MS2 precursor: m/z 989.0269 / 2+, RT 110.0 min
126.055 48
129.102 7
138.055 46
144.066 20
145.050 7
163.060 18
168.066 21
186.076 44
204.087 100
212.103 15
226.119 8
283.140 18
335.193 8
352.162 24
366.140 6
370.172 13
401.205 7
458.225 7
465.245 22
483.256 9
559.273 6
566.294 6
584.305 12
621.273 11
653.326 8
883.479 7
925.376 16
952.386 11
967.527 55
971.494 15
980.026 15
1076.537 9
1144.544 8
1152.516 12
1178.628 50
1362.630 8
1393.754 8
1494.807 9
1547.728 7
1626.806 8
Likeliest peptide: (carb)-PAASITSKPATLTTTSATSK [high, 90%]
PTMs: carbamylation on the N-terminus; Elemental formula: C83H145N23O32; Share of listed intensity explained: 39%; Backbone bonds with an ion: 8 of 19; Source protein: BUB3-interacting and GLEBS motif-containing protein ZNF207 (ZNF207, O43670); Species: Homo sapiens; Neutral mass: 1976.039 Da; Residues the ladder does not order: P1-A2, S7-K8, P9-A10, T11-A17, T18-K20
Ions assigned:
335.19	y3
1178.63	y12
1393.75	y14
1494.81	y15
883.48	y18(2+)
212.10	b2
283.14	b3
370.17	b4
483.26	b5
584.31	b6
967.53	b10
129.10	y1-18
352.16	b4-18
465.25	b5-18
566.29	b6-18
653.33	b7-18
980.03	prec-18(2+)

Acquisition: The sample was sourced from Homo sapiens. Experimental condition: material: cells; strain: 143B.TK- and its rho0 derivative (mixed); method: SILAC labelling, Q Exactive; silac mix: rho0 cells versus parental 143B.TK- cells. The digest was prepared with trypsin. Acquired with HCD fragmentation.